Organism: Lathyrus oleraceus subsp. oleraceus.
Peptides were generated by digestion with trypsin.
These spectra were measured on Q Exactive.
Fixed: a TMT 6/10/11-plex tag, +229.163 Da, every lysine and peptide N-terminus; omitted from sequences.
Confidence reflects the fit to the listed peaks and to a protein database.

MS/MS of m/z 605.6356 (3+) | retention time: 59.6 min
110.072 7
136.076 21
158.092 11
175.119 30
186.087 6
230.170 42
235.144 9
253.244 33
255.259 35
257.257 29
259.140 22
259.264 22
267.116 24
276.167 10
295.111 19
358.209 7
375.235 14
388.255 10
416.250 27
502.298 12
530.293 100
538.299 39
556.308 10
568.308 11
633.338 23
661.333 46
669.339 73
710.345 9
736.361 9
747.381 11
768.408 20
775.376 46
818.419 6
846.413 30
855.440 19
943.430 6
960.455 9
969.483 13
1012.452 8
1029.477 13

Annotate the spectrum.
136.076 is Imm-Y; 158.092 is y1-NH3; 175.119 is y1; 186.087 is internal NA; 230.170 is cleaved tag; 259.140 is y2-NH3; 267.116 is internal MY-CO; 276.167 is y2; 295.111 is internal MY; 358.209 is y3-NH3; 375.235 is y3; 388.255 is a1; 416.250 is b1; 502.298 is a2; 530.293 is b2; 538.299 is y4; 633.338 is a3; 661.333 is b3; 669.339 is y5; 747.381 is a4; 768.408 is y6; 775.376 is b4; 818.419 is a5; 846.413 is b5; 855.440 is y7; 943.430 is b6-NH3; 960.455 is b6; 969.483 is y8; 1029.477 is b7-H2O

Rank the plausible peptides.
WNMNANSVMYVTR
Match confidence: confident, 99%
Alternatives: n/a

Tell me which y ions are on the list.
y1, y2, y3, y4, y5, y6, y7 and y8.